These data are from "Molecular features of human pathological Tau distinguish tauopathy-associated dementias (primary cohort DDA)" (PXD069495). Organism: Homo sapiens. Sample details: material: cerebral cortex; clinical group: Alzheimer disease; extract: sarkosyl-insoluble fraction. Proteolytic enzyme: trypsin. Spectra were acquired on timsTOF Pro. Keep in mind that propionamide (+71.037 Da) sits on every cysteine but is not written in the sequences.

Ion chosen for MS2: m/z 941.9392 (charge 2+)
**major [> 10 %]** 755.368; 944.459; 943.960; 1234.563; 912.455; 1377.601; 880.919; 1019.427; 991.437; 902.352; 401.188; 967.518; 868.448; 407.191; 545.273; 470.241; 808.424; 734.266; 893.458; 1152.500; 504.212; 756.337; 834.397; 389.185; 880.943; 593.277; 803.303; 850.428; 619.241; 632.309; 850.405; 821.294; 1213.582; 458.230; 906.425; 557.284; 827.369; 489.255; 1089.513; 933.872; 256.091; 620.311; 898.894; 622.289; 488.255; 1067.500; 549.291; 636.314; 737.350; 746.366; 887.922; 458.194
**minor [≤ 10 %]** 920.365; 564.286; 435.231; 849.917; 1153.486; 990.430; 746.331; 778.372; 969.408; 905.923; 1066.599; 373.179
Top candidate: ATFSVGSGSVYAYGVM(+15.99)DR
Estimated confidence: highly likely, 90%
Other possibilities: none found
Calculated monoisotopic mass: 1881.8567 Da | Precursor error: +3.8 ppm | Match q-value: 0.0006 | From protein: Proteasome subunit beta type-5 (PSMB5, P28074) | Residues: 183-200 | Observed mass: 1881.864 Da | Peptide ends: one end was not made by the enzyme | Residues whose order the peaks leave open: T2-S4, G6-S9, G14-R18
Identified fragments: 389.185 b_4-H2O; 407.191 b_4; 488.255 b_5-H2O; 545.273 b_6-H2O; 593.277 y_5; 632.309 b_7-H2O; 756.337 y_6; 827.369 y_7; 906.425 y_17^2; 990.430 y_8; 1089.513 y_9; 1377.601 y_13